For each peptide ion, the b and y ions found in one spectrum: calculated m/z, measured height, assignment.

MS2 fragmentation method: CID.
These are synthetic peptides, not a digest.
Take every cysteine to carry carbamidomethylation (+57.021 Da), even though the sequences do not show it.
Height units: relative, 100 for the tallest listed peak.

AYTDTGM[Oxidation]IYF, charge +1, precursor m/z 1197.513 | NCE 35
552.230(5) b5; 589.269(8) y4; 609.251(2) b6; 646.291(3) y5; 747.338(8) y6
756.287(20) b7; 862.365(6) y7; 869.371(94) b8; 963.413(18) y8; 1032.434(100) b9

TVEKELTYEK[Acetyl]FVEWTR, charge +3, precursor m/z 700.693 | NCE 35
201.123(3) b2; 231.627(1) y3++; 276.167(18) y2; 294.155(2) b5++; 296.148(1) y4++
330.166(4) b3; 345.682(4) y5++; 350.697(2) b6++; 401.221(4) b7++; 419.216(6) y6++
458.261(6) b4; 462.246(65) y3; 482.753(4) b8++; 504.269(11) y7++; 547.274(11) b9++
568.790(16) y8++; 587.304(17) b5; 591.289(100) y4; 632.327(80) b10++; 650.322(23) y9++
690.357(60) y5; 705.861(9) b11++; 755.395(56) b12++; 757.388(8) y11++; 801.435(26) b7
819.917(69) b13++; 837.425(67) y6; 885.957(5) y13++; 912.956(31) b14++; 950.478(48) y14++
963.480(37) b15++; 964.499(42) b8; 1000.012(4) y15++; 1007.531(14) y7; 1093.541(10) b9
1136.573(7) y8; 1263.647(10) b10; 1410.715(2) b11; 1509.784(2) b12; 1638.826(2) b13

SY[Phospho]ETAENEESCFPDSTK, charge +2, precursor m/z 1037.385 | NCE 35
331.069(7) b2; 335.193(8) y3; 450.219(5) y4; 460.112(11) b3; 535.727(1) y9++
547.272(100) y5; 561.159(12) b4; 600.248(4) y10++; 632.196(8) b5; 657.269(2) y11++
694.341(44) y6; 761.239(20) b6; 854.371(30) y7; 872.354(28) y15++; 875.282(7) b7
941.403(49) y8; 993.869(20) y16++; 1004.324(33) b8; 1070.446(47) y9; 1133.367(29) b9
1199.489(25) y10; 1220.399(6) b10; 1313.531(84) y11; 1380.430(18) b11; 1442.574(41) y12
1513.611(26) y13; 1527.498(61) b12; 1614.659(29) y14; 1624.551(3) b13; 1739.578(10) b14
1743.701(5) y15; 1826.610(5) b15; 1927.658(4) b16

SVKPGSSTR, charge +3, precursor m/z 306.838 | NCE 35
175.119(2) y1; 182.103(1) y3++; 187.108(13) b2; 225.619(1) y4++; 276.167(3) y2
278.658(2) b6++; 363.199(5) y3; 366.704(100) y7++; 416.238(9) y8++

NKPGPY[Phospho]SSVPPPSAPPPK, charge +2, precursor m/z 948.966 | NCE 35
341.218(4) y3; 438.271(22) y4; 509.308(2) y5; 651.300(1) b12++; 693.393(2) y7
750.860(24) y14++; 778.861(3) b15++; 790.446(6) y8; 827.897(77) y16++; 887.499(100) y9
891.945(3) y17++; 911.366(1) b8; 986.567(3) y10; 1010.434(31) b9; 1073.599(2) y11
1107.487(2) b10; 1160.631(2) y12; 1459.662(18) b14; 1500.713(3) y14; 1556.714(3) b15
1557.735(2) y15; 1654.788(3) y16

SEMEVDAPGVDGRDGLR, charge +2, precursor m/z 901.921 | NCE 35
345.224(17) y3; 460.251(3) y4; 472.749(2) y9++; 477.165(2) b4; 521.275(5) y10++
556.794(100) y11++; 576.233(1) b5; 614.307(2) y12++; 663.842(6) y13++; 673.374(21) y6
691.260(3) b6; 728.363(2) y14++; 762.297(4) b7; 788.401(1) y7; 793.883(16) y15++
1015.440(1) b10; 1041.544(2) y10; 1112.581(8) y11; 1130.467(3) b11; 1343.590(1) b13
1458.617(19) b14; 1628.722(2) b16

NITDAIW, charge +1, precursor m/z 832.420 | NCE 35
318.181(5) y2; 329.182(5) b3; 515.246(24) b5; 628.330(100) b6

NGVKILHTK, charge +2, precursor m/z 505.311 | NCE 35
172.072(12) b2; 248.160(29) y2; 271.140(47) b3; 370.245(24) y6++; 381.735(24) b7++
385.219(18) y3; 419.779(18) y7++; 432.259(59) b8++; 448.290(24) y8++; 498.303(29) y4
512.319(6) b5; 611.388(53) y5; 625.403(18) b6; 739.482(100) y6; 762.462(53) b7
863.510(24) b8

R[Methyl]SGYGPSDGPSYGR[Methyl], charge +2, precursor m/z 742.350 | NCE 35
258.156(1) b2; 478.241(1) b4; 535.262(2) b5; 538.244(1) b11++; 593.304(1) y5
619.775(2) b12++; 632.315(3) b6; 650.326(100) y6; 657.291(1) y13++; 719.347(3) b7
765.353(1) y7; 834.374(92) b8; 891.396(3) b9; 949.437(2) y9; 1006.459(1) y10
1075.480(3) b11; 1226.544(3) y12; 1238.544(1) b12; 1295.565(5) b13; 1313.576(4) y13

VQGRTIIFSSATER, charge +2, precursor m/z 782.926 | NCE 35
228.134(6) b2; 285.156(6) b3; 304.162(6) y2; 384.740(6) b7++; 399.193(3) y7++
405.209(8) y3; 441.257(39) b4; 455.735(6) y8++; 458.274(17) b8++; 476.246(19) y4
501.790(6) b9++; 512.277(8) y9++; 542.305(19) b5; 545.306(11) b10++; 563.278(28) y5
580.825(8) b11++; 631.349(8) b12++; 640.852(8) y11++; 650.310(50) y6; 655.389(33) b6
669.362(47) y12++; 695.870(11) b13++; 733.392(33) y13++; 768.473(86) b7; 797.379(89) y7
910.463(97) y8; 915.541(61) b8; 1002.573(36) b9; 1023.547(58) y9; 1089.605(25) b10
1124.595(100) y10; 1160.642(31) b11; 1261.690(28) b12; 1280.696(3) y11; 1390.733(89) b13

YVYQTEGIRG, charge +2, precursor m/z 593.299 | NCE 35
232.140(16) y2; 263.139(31) b2; 345.224(4) y3; 380.701(1) y7++; 402.246(22) y4
426.202(11) b3; 462.233(50) y8++; 511.767(5) y9++; 531.289(19) y5; 554.261(11) b4
555.783(32) b9++; 632.336(41) y6; 655.309(8) b5; 760.395(26) y7; 784.351(6) b6
841.373(2) b7; 923.458(100) y8; 954.457(10) b8; 1022.527(2) y9

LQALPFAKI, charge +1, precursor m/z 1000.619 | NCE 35
313.187(5) b3; 331.234(4) y3; 426.271(4) b4; 478.302(3) y4; 575.355(100) y5
670.392(8) b6; 688.439(11) y6; 741.429(23) b7; 759.476(20) y7; 869.524(13) b8
887.535(11) y8

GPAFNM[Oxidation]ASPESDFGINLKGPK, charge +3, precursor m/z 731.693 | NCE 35
226.119(4) b3; 244.166(2) y2; 301.187(10) y3; 328.708(6) y6++; 373.187(9) b4
385.250(3) y7++; 413.761(4) y8++; 429.282(7) y4; 487.230(27) b5; 542.366(5) y5
544.809(3) y10++; 588.325(14) y11++; 634.265(5) b6; 652.846(4) y12++; 656.409(34) y6
701.372(25) y13++; 705.302(15) b7; 744.888(22) y14++; 769.493(6) y7; 780.407(54) y15++
792.334(10) b8; 826.515(23) y8; 853.925(47) y16++; 889.387(2) b9; 910.946(100) y17++
946.946(2) b18++; 973.583(14) y9; 975.457(14) b19++; 984.480(72) y18++; 1018.430(5) b10
1019.999(46) y19++; 1023.983(2) b20++; 1088.610(3) y10; 1175.642(5) y11; 1220.489(13) b12
1401.737(5) y13

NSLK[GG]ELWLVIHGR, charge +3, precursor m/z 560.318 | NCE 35
175.119(6) y1; 185.103(10) y3++; 202.082(4) b2; 232.140(13) y2; 241.645(14) y4++
279.156(3) b4++; 291.180(17) y5++; 315.166(10) b3; 343.677(2) b5++; 347.722(20) y6++
369.199(50) y3; 400.219(4) b6++; 440.761(31) y7++; 482.283(93) y4; 493.259(24) b7++
497.303(20) y8++; 581.352(81) y5; 599.335(11) b9++; 682.893(100) y10++; 686.347(8) b5
694.436(32) y6; 724.406(11) b11++; 739.436(42) y11++; 752.917(4) b12++; 782.952(27) y12++
799.431(12) b6; 880.515(6) y7; 985.510(9) b7; 993.599(4) y8; 1098.594(7) b8
1197.663(4) b9